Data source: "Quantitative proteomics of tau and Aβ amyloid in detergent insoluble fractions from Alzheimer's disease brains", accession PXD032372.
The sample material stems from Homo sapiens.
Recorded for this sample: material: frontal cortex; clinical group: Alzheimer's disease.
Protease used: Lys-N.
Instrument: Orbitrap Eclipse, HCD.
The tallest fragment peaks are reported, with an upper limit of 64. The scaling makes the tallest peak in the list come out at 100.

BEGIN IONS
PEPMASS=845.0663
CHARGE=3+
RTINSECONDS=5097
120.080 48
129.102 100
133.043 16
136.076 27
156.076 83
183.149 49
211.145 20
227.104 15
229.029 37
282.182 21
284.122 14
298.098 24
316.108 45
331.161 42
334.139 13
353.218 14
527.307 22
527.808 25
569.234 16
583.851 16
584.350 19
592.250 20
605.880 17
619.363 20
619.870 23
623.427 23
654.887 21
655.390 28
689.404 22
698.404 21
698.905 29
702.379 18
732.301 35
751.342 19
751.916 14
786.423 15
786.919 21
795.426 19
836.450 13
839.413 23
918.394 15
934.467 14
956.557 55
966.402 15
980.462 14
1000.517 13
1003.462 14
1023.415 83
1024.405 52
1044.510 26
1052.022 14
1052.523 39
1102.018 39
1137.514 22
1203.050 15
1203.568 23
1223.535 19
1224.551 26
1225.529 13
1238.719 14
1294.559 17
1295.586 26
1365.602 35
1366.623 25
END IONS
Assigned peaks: y(1) = 156.076; y(2) = 316.108; y(18) 2+ = 1102.018; y(20) 2+ = 1203.050; b(3) = 331.161; y(2)-H2O = 298.098; immonium F = 120.080; immonium C(cam) = 133.043; immonium Y = 136.076
Candidates, best first:
#1 KSDPFLVFYRSNEDGTFTIC[Carbamidomethyl]H - 60%
Probable second peptide in the scan: KKGPLVFGEPIAASLGTDGTHYWS, 3+, precursor 844.44. Ions: y(4) = 592.250; b(6) = 623.427; b(9) = 956.557; y(8) = 966.402; y(9) = 1023.415; y(11) = 1223.535; y(13) = 1365.602